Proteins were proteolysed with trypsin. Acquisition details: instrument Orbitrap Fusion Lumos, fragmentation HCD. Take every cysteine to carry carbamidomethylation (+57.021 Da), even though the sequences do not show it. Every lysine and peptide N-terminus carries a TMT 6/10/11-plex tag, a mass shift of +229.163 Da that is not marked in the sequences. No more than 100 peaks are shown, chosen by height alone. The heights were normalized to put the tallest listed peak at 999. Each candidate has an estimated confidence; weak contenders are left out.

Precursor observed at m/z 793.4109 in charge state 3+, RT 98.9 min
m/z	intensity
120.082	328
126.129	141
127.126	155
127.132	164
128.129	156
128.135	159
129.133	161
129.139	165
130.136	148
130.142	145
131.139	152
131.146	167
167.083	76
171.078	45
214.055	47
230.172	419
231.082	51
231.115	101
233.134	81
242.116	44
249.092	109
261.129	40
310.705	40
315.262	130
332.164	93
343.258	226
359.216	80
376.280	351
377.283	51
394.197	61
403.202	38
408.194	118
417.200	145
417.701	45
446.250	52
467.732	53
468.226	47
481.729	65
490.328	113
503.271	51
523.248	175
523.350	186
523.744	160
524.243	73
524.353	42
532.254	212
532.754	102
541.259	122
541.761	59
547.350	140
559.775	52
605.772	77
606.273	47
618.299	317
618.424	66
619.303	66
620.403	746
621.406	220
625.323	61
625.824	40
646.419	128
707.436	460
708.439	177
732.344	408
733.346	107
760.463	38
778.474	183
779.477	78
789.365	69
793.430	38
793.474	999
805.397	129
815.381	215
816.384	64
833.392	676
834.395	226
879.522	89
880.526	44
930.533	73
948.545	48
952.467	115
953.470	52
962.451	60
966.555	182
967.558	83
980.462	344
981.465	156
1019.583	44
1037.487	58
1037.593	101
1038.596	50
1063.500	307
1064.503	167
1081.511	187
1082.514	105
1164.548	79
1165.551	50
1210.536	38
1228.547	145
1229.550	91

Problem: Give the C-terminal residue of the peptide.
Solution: K = lysine.

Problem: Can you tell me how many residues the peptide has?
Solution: It contains 18 residues.

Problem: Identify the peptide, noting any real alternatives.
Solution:
1. ESGDNTFTM(ox)IASTASPFK 99%

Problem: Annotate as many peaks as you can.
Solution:
120.082,imm F
126.129,tag reporter
127.126,tag reporter
127.132,tag reporter
128.129,tag reporter
128.135,tag reporter
129.133,tag reporter
129.139,tag reporter
130.136,tag reporter
130.142,tag reporter
131.139,tag reporter
131.146,tag reporter
230.172,whole tag
231.082,int(TM(ox)-H2O)
233.134,int(M(ox)I-CO)
249.092,int(TM(ox))
261.129,int(M(ox)I)
310.705,y3++
332.164,int(M(ox)IA)
359.216,b1
376.280,y1
377.283,y1 13C
403.202,int(ASPF)
446.250,b2
503.271,b3
523.350,y2
524.353,y2 13C
618.299,b4
619.303,b4 13C
620.403,y3
621.406,y3 13C
707.436,y4
708.439,y4 13C
732.344,b5
733.346,b5 13C
760.463,y5-H2O
778.474,y5
779.477,y5 13C
805.397,a6
815.381,b6-H2O
816.384,b6-H2O 13C
833.392,b6
834.395,b6 13C
879.522,y6
880.526,y6 13C
948.545,y7-H2O
952.467,a7
953.470,a7 13C
962.451,b7-H2O
966.555,y7
967.558,y7 13C
980.462,b7
981.465,b7 13C
1019.583,y8-H2O
1037.593,y8
1038.596,y8 13C
1063.500,b8-H2O
1064.503,b8-H2O 13C
1081.511,b8
1082.514,b8 13C
1164.548,b9-CH4SO
1165.551,b9-CH4SO 13C
1210.536,b9-H2O
1228.547,b9
1229.550,b9 13C

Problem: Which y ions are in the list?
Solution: y1, y2, y3, y4, y5, y6, y7 and y8.

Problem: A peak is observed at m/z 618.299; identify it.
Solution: Ion b4 is the peak at m/z 618.299: the first 4 residues (ESGD), charge 1+.

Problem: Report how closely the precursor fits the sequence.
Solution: Calc. m/z 793.4032, error +9.7 ppm.